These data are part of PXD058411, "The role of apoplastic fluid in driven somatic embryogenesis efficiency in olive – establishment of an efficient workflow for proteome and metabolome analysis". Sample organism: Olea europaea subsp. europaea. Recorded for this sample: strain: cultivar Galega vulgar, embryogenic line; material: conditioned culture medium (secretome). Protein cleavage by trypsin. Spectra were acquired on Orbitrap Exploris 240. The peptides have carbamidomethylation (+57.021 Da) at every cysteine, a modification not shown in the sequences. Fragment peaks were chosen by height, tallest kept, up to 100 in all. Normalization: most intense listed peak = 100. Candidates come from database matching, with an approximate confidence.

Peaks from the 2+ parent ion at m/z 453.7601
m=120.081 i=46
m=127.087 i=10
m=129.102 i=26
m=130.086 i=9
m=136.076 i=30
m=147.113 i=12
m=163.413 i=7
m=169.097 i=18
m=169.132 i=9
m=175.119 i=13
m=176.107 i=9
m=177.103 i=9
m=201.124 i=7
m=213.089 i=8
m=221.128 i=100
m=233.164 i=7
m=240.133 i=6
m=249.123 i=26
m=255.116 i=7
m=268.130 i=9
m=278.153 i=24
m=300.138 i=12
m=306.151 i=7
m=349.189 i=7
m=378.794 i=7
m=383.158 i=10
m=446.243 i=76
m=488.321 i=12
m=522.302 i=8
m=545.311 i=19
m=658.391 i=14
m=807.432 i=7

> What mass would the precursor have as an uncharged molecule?
Neutral mass = 2 × (m/z − 1.00728) = 905.506 Da.

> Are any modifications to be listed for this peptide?
Nope.

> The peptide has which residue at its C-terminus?
That is lysine (K).

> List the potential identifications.
- TFLVPAMK (0.99)

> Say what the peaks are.
  120.081 F immonium
  129.102 y1-H2O
  130.086 y1-NH3
  147.113 y1
  169.097 int PA
  221.128 a2
  249.123 b2
  278.153 y2
  300.138 int PAM
  349.189 y3
  446.243 y4
  545.311 y5
  658.391 y6

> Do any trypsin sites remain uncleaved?
Missed cleavages: none.

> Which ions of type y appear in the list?
y1, y2, y3, y4, y5 and y6.

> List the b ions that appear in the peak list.
b2.

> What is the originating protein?
glucan endo-1,3-beta-D-glucosidase (OLEA9_A089990, A0A8S0RXB2), residues 134 to 141; the same sequence is also encoded elsewhere (other genes: 1).